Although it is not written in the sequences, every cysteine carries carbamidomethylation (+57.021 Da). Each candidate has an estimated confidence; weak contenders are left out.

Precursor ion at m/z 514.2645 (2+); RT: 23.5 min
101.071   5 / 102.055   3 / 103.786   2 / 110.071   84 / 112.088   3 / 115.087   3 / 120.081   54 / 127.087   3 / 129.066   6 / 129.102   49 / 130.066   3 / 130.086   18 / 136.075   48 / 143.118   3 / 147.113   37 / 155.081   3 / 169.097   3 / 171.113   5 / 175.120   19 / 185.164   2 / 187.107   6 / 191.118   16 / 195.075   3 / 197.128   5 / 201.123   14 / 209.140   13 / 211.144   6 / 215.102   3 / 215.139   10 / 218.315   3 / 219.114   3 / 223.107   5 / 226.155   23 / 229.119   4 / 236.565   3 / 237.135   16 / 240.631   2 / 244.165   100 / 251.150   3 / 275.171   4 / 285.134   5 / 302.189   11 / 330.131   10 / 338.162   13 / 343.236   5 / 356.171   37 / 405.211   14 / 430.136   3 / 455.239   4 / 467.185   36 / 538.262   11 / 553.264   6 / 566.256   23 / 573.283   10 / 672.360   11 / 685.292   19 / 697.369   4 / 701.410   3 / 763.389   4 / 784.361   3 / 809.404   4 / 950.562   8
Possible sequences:
#1 AFHVDDVPK 99%
PTMs: none
Molecular formula: C47H70N12O14
Monoisotopic mass: 1026.5134 Da
Precursor error: +1.0 ppm
Intensity explained: 71%
Backbone bonds with an ion: 6 of 8
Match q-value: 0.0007
Precursor neutral mass: 1026.514 Da
Residues the ladder does not order: A1-F2
Matched peaks:
101.071   5 [unassigned] / 102.055   3 [unassigned] / 103.786   2 [unassigned] / 110.071   84 [imm H] / 112.088   3 [unassigned] / 115.087   3 [unassigned] / 120.081   54 [imm F] / 127.087   3 [unassigned] / 129.066   6 [unassigned] / 129.102   49 [y1-H2O] / 130.066   3 [unassigned] / 130.086   18 [y1-NH3] / 136.075   48 [unassigned] / 143.118   3 [unassigned] / 147.113   37 [y1] / 155.081   3 [unassigned] / 169.097   3 [unassigned] / 171.113   5 [unassigned] / 175.120   19 [unassigned] / 185.164   2 [unassigned] / 187.107   6 [int. VD-CO] / 191.118   16 [a2] / 195.075   3 [unassigned] / 197.128   5 [int. VP] / 201.123   14 [unassigned] / 209.140   13 [int. HV-CO] / 211.144   6 [unassigned] / 215.102   3 [int. VD] / 215.139   10 [unassigned] / 218.315   3 [unassigned] / 219.114   3 [b2] / 223.107   5 [unassigned] / 226.155   23 [y2-H2O] / 229.119   4 [unassigned] / 236.565   3 [unassigned] / 237.135   16 [int. HV] / 240.631   2 [unassigned] / 244.165   100 [y2] / 251.150   3 [unassigned] / 275.171   4 [unassigned] / 285.134   5 [int. FH] / 302.189   11 [unassigned] / 330.131   10 [int. VDD] / 338.162   13 [b3-H2O] / 343.236   5 [y3] / 356.171   37 [b3] / 405.211   14 [y7++] / 430.136   3 [unassigned] / 455.239   4 [b4] / 467.185   36 [int. HVDD] / 538.262   11 [unassigned] / 553.264   6 [unassigned] / 566.256   23 [unassigned] / 573.283   10 [y5] / 672.360   11 [y6] / 685.292   19 [b6] / 697.369   4 [unassigned] / 701.410   3 [unassigned] / 763.389   4 [unassigned] / 784.361   3 [b7] / 809.404   4 [y7] / 950.562   8 [unassigned]

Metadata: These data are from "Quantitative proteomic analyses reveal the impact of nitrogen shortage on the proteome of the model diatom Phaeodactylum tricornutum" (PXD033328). Sample: Phaeodactylum tricornutum. The study provides a reference proteome of the model diatom Phaeodactylum tricornutum under nitrogen shortage. Cells were grown for 7 days in triplicate flasks in nitrogen-rich (10N10P) or nitrate-free (00N10P) artificial seawater medium, and proteomes were compared by label-free quantitative proteomics. Sample conditions: strain: Pt1 CCMP2561; material: cells; time: 7 days. Proteolysis was carried out with trypsin. Instrument: Q Exactive HF, HCD.